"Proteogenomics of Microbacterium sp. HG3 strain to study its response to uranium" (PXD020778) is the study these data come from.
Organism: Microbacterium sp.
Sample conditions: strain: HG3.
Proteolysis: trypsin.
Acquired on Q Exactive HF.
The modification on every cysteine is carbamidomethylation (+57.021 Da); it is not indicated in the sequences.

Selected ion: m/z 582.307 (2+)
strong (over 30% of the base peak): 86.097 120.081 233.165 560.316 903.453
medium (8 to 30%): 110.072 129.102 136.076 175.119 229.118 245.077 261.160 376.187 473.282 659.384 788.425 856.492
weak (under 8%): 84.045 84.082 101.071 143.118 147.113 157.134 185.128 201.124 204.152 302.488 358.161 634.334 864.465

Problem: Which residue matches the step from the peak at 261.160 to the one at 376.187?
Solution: A residue mass of 115.027, that of aspartate (D), matches the observed gap of 115.027.

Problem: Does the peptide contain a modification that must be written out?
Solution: No, nothing to report.

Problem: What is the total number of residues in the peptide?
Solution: 10 residues long.

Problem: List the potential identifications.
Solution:
1) FLDEVSGQLR (prob. 0.99)

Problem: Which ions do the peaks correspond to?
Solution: 175.12 = y1; 473.28 = y4; 560.32 = y5; 659.38 = y6; 788.43 = y7; 903.45 = y8; 261.16 = b2; 376.19 = b3; 233.17 = a2; 201.12 = internal-LD-CO; 229.12 = internal-LD; 245.08 = internal-DE; 358.16 = internal-LDE; 84.05 = imm E-H2O; 86.10 = imm L/I; 101.07 = imm Q; 120.08 = imm F

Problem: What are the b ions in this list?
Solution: b2 and b3.

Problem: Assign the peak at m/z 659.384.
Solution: m/z 659.384 is y6: the last 6 residues (VSGQLR), charge 1+.